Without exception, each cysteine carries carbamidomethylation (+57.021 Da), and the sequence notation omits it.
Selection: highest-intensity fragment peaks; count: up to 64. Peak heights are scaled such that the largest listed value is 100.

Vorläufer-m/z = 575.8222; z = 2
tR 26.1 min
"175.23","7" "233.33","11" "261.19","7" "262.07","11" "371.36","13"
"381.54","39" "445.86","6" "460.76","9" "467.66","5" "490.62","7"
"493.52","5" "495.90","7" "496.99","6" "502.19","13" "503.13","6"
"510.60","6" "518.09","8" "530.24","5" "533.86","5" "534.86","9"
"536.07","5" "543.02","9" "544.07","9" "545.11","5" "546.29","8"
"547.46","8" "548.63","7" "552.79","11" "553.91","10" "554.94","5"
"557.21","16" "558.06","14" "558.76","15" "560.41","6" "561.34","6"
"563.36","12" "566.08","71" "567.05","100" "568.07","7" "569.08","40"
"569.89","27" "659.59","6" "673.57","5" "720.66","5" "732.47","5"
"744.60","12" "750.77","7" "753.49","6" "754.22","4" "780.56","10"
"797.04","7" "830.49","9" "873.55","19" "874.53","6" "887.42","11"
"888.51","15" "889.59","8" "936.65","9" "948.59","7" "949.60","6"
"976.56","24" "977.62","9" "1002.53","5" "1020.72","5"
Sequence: FLEAYRPVR [near certain]
Modified residues: none; Calculated monoisotopic mass: 1149.6295 Da; Bonds covered: 4 of 8; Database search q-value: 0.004; Precursor neutral mass: 1149.630 Da
Peaks accounted for: y1 at 175.23; y3 at 371.36; y6^2 at 381.54; y7^2 at 445.86; b2 at 261.19; b6 at 780.56; b8 at 976.56; y5-NH3 at 673.57; y7-NH3 at 873.55; a2 at 233.33; a8 at 948.59; prec-H2O^2 at 567.05; y7-NH3 iso1 at 874.53; b8 iso1 at 977.62

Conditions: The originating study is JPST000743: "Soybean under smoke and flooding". Gel-free/label-free proteomics of soybean root including hypocotyl; protein extraction, tryptic digestion, nanoLC-MS/MS on an LTQ Orbitrap. Protein digestion was performed with trypsin. The mass spectrometer used for acquisition was LTQ Orbitrap. Fragment tolerance: 0.5 m/z.